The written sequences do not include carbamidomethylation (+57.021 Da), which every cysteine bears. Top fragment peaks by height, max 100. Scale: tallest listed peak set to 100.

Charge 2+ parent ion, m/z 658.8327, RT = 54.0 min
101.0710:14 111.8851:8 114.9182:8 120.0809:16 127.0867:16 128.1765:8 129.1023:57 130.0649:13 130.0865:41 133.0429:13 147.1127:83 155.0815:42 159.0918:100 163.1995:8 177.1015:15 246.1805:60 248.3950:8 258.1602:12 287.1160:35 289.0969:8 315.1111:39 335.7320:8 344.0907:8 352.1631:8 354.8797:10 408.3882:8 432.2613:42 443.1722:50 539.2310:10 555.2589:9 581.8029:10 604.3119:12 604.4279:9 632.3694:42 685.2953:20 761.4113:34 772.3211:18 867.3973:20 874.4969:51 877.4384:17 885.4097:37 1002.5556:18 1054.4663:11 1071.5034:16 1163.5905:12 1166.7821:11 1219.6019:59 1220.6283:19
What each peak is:
  147.11 y1 +K
  246.18 y2 +V
  432.26 y3 +W
  632.37 y5 +SL
  761.41 y6 +E
  874.50 y7 +L
  1002.56 y8 +Q
  581.80 y9^2+ +C
  1219.60 y10 +G
  155.08 b2 +PG
  315.11 b3 +C
  443.17 b4 +Q
  685.30 b6 +LE
  772.32 b7 +S
  885.41 b8 +L
  1071.50 b9 +W
  129.10 y1-H2O
  130.09 y1-NH3
  539.23 b5-NH3
  867.40 b8-H2O
  1054.47 b9-NH3
  127.09 a2
  287.12 a3
  289.10 internal-CQ
  101.07 immonium Q
  133.04 immonium C(cam)
  159.09 immonium W
Likeliest peptide: PGCQLESLWVK [0.90]
Modifications: only the fixed ones; Elemental formula: C59H93N15O17S; Mass error: -6.5 ppm; Cleavages seen: 10 of 10; Source protein: Ribonuclease inhibitor (RNH1, P13489); Precursor neutral mass: 1315.651 Da; Order not shown by the fragments: none

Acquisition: Species: Homo sapiens. Sample conditions: run type: fraction series; strain: MHCC97H; material: cells; health: hepatocellular carcinoma; method: Q Exactive, data-dependent LC-MS/MS; fraction: fraction 14. Precursors were fragmented using HCD.